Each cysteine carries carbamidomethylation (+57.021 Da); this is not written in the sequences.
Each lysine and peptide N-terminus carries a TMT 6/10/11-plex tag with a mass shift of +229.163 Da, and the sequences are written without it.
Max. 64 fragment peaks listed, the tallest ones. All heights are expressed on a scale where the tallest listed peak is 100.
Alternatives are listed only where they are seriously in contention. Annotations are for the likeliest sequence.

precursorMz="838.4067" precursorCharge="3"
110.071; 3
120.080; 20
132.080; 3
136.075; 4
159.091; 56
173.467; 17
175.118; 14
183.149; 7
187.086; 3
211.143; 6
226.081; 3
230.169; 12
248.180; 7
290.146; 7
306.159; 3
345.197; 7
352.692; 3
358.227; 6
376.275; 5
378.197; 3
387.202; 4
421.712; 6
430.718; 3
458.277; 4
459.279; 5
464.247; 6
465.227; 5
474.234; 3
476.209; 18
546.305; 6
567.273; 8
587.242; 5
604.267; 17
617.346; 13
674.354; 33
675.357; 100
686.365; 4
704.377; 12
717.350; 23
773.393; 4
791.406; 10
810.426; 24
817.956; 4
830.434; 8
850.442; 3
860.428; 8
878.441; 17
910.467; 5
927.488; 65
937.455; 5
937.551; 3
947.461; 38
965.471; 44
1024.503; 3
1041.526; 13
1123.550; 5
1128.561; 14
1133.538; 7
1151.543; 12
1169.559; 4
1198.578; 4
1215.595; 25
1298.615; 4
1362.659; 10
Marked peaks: 927.488 = y8 | 159.091 = imm(W) | 965.471 = b8 | 947.461 = b8-H2O | 1215.595 = y11 | 717.350 = y6 | 120.080 = imm(F) | 476.209 = y4 | 604.267 = y5 | 878.441 = b7 | 175.118 = y1 | 1128.561 = y10 | 617.346 = b4 | 1041.526 = y9 | 704.377 = b5 | 1151.543 = b9 | 230.169 = tag ion | 1362.659 = y12 | 791.406 = b6 | 830.434 = y7 | 860.428 = b7-H2O | 183.149 = int PL-CO | 1133.538 = b9-H2O | 290.146 = y2 | 546.305 = b3 | 211.143 = int PL | 464.247 = y8++ | 358.227 = b1 | 1123.550 = a9 | 459.279 = b2 | 910.467 = y8-NH3 | 587.242 = y5-NH3 | 773.393 = b6-H2O | 1298.615 = b10 | 686.365 = b5-H2O | 1198.578 = y11-NH3 | 1024.503 = y9-NH3 | 850.442 = a7
Sequence: QTSASSSSWFSSNPLLQGEDR, probability 0.99
Mods: only the fixed ones
Molecular formula: C104[13C]4H166N29[15N]O39
Calculated monoisotopic mass: 2512.2033 Da
Precursor error: -2.0 ppm
Matched intensity: 67%
Cleavages seen: 19 of 20
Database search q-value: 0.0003

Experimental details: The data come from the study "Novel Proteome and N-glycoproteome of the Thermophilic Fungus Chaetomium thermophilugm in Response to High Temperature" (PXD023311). Sample: Thermochaetoides thermophila. Sample details: strain: CGMCC 3.17990; material: mycelium; medium: CCM medium; time: 3 days growth; temperature: 30, 50 and 55 °C mixed in one TMT set; fraction: 6. Digest: trypsin. Instrument used: Q Exactive Plus. Fragmentation used: HCD.